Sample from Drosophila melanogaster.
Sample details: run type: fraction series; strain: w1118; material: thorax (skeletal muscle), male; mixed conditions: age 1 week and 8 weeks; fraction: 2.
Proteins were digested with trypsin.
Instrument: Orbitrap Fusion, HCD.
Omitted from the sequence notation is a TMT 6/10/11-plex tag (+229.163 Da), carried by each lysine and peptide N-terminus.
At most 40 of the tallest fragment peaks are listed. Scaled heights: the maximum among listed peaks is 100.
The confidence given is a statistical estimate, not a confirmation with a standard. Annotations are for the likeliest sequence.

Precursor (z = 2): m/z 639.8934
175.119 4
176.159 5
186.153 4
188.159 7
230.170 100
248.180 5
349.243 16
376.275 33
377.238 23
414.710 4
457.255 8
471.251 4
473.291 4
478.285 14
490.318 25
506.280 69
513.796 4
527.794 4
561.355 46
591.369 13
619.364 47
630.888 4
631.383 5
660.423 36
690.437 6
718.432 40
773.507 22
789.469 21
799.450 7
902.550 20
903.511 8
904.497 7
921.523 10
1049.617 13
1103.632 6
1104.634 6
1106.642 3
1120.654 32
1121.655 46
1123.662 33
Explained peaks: 376.275 y1 +K; 490.318 y2 +N; 561.355 y3 +A; 660.423 y4 +V; 773.507 y5 +I; 902.550 y6 +E; 377.238 b1 +F; 506.280 b2 +E; 619.364 b3 +I; 718.432 b4 +V; 789.469 b5 +A; 903.511 b6 +N; 473.291 y2-NH3; 349.243 a1; 478.285 a2; 591.369 a3; 690.437 a4; 630.888 precursor-H2O++; 631.383 precursor-NH3++; 230.170 whole tag
Rank 1: FEIVANK [99%]
Modifications: only the fixed ones; Molecular formula: C54[13C]8H101N11[15N]2O15; Calculated monoisotopic mass: 1277.7749 Da; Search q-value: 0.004; Source protein: RH49330p (Sccpdh2, Q9VG81)